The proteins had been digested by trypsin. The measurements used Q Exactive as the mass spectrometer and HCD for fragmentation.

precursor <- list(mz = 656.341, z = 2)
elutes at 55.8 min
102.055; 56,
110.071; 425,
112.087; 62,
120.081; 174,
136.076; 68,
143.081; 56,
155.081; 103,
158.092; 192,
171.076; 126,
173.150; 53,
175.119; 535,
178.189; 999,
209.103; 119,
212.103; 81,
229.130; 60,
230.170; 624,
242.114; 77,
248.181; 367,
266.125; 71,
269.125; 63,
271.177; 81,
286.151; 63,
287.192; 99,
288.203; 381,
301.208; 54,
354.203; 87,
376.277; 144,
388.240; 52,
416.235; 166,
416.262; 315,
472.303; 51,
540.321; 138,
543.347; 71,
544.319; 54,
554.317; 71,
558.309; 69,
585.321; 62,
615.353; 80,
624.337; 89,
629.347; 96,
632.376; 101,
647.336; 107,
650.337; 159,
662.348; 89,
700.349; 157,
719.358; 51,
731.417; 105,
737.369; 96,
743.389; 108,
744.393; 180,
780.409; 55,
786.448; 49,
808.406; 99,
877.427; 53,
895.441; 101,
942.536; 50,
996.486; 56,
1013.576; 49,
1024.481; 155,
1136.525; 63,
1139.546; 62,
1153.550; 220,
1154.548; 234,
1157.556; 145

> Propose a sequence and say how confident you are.
(tmt)-GSFESASELR [0.99]

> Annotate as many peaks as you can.
Imm-E 102.055
Imm-R-NH3 112.087
Imm-F 120.081
y1-NH3 158.092
y1 175.119
tag ion 230.170
y2-NH3 271.177
b1 287.192
y2 288.203
parent-H2O(2+) 647.336
b4 650.337
y6 662.348
b5-H2O 719.358
b5 737.369
a6 780.409
b6 808.406
b7-H2O 877.427
b7 895.441
a8 996.486
b8 1024.481